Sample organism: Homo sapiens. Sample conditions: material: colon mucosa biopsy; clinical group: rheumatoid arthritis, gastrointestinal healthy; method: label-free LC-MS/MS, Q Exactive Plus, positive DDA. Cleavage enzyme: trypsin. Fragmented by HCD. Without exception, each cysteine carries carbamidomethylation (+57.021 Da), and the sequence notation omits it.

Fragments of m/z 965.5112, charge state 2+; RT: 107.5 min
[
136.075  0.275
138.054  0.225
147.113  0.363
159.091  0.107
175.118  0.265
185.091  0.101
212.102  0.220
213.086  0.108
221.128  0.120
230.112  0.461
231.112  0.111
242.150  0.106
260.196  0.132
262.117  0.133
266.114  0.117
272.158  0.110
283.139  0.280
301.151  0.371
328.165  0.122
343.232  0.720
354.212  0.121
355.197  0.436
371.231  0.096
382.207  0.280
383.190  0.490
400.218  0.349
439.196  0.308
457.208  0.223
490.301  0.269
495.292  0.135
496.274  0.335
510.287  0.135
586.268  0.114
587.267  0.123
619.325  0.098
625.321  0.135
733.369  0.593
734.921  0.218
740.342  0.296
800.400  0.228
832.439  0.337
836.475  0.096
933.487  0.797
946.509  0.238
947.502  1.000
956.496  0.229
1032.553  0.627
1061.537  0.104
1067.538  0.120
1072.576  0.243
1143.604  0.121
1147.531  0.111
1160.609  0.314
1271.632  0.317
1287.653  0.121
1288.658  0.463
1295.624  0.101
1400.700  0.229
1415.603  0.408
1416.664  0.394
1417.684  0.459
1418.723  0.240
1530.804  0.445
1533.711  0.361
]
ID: QTAVLQ(deam)QQVTVNTEELK
Conf.: very high
Modifications: deamidation on Q6
Chemical formula: C82H140N22O31
Bond coverage: 12 of 16
Protein: Keratin, type I cytoskeletal 20 (KRT20, P35900)
Position in protein: 264-280
Species: Homo sapiens
What each peak is:
  147.11 y(1)
  212.10 b(2)-18
  213.09 b(2)-17
  230.11 b(2)
  260.20 y(2)
  272.16 int. TAV
  283.14 b(3)-18
  301.15 b(3)
  371.23 y(3)-18
  382.21 b(4)-18
  383.19 b(4)-17
  400.22 b(4)
  495.29 b(5)-18
  496.27 b(5)-17
  619.33 y(5)
  625.32 b(6)-17
  733.37 y(6)
  832.44 y(7)
  933.49 y(8)
  956.50 prec-18(2+)
  1032.55 y(9)
  1160.61 y(10)
  1271.63 y(11)-17
  1288.66 y(11)
  1400.70 y(12)-17
  1530.80 y(13)